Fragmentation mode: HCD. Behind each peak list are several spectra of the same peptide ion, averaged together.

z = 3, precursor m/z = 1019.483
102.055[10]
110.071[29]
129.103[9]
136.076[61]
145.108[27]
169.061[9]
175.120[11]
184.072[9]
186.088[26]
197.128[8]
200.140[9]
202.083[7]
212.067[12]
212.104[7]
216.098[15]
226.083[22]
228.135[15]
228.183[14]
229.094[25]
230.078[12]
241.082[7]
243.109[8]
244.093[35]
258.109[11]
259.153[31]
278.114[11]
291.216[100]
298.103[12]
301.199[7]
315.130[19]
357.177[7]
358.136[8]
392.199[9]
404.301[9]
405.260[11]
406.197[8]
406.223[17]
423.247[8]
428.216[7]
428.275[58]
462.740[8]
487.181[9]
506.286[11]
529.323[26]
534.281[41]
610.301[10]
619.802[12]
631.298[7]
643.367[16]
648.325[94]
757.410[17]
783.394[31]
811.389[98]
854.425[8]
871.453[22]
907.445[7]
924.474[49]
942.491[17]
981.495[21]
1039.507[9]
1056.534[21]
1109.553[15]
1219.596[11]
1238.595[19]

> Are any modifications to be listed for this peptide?
Yes, report an iTRAQ 4-plex tag on the N-terminus and an iTRAQ 4-plex tag on K23.

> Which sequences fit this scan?
1. [iTRAQ4plex]-NFQNYLGQEINENEYNANNNTHK[iTRAQ4plex]	0.99

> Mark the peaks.
102.055 is imm E; 110.071 is imm H; 136.076 is imm Y; 145.108 is tag ion; 186.088 is internal-GQ; 200.140 is internal-IN-28; 216.098 is internal-NT; 226.083 is internal-NE-18; 228.135 is internal-IN; 229.094 is internal-NN; 243.109 is internal-QN; 244.093 is internal-NE; 258.109 is internal-QE; 259.153 is b1; 278.114 is internal-NY; 291.216 is y1; 315.130 is internal-GQE; 357.177 is internal-EIN; 358.136 is internal-NEN; 406.223 is b2; 428.216 is internal-LGQE; 428.275 is y2; 462.740 is y7-18^2; 487.181 is internal-NENE; 506.286 is a3; 529.323 is y3; 534.281 is b3; 610.301 is y9^2; 631.298 is b4-17; 643.367 is y4; 648.325 is b4; 757.410 is y5; 783.394 is a5; 811.389 is b5; 854.425 is y6-17; 871.453 is y6; 907.445 is b6-17; 924.474 is b6; 942.491 is y7; 981.495 is b7; 1039.507 is y8-17; 1056.534 is y8; 1109.553 is b8; 1219.596 is y9; 1238.595 is b9

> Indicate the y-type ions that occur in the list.
y1, y2, y3, y4, y5, y6, y7, y8 and y9.

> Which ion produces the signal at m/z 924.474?
Ion: b6. m/z: 924.474. Corresponds to the first 6 residues (NFQNYL), charge 1+.

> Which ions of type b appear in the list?
b1, b2, b3, b4, b5, b6, b7, b8 and b9.